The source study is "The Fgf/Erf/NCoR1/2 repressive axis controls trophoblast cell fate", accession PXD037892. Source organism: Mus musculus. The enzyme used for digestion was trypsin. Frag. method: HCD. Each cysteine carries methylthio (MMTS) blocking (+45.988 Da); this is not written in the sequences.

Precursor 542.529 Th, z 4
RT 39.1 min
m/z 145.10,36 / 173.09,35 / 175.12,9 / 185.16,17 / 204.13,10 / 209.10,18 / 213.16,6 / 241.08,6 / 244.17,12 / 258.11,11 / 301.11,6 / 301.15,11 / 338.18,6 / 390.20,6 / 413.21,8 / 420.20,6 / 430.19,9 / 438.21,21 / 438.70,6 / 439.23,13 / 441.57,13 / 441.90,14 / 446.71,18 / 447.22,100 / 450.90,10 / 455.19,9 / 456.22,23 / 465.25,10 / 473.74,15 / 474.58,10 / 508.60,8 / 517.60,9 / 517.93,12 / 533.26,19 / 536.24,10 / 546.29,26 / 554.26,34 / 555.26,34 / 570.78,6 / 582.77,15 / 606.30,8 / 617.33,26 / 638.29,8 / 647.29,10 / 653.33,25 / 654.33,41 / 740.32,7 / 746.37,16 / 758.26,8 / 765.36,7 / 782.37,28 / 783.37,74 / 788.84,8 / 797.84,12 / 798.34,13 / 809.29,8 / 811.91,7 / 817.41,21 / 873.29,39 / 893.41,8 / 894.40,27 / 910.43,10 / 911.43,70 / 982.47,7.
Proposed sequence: HAASAPPHNKEPLAEAVGGEGK (confidence 99%)
Mods: none
Calculated mass: 2166.0818 Da
Matched intensity: 29%
Cleavages seen: 11 of 21
From protein: PHD finger protein 3 (Phf3, B2RQG2)
Position in protein: 1663-1684
Observed mass: 2166.087 Da
Order not fixed by the main ion series: H1-A2, A3-A5, P6-E11, G19-E20, G21-K22
Peak assignments: y2 (204.13) | b2 (209.10) | int GGEG (301.11) | y4 (390.20) | b12³⁺ (413.21) | b5-H2O (420.20) | y5-NH3 (430.19) | b5 (438.21) | y5 (447.22) | b13³⁺ (450.90) | b14³⁺ (474.58) | b15³⁺ (517.60) | b15³⁺ 13C (517.93) | y6 (546.29) | b11²⁺ (570.78) | int PHNKE (606.30) | y7 (617.33) | y8 (746.37) | y9 (817.41)
Likely co-fragmented peptide: TAQEVDTYR [z=2] - b2 (173.09) | y1 (175.12) | b3 (301.15) | y2 (338.18) | y3 (439.23) | y4 (554.26) | y5 (653.33) | y6 (782.37) | y7 (910.43)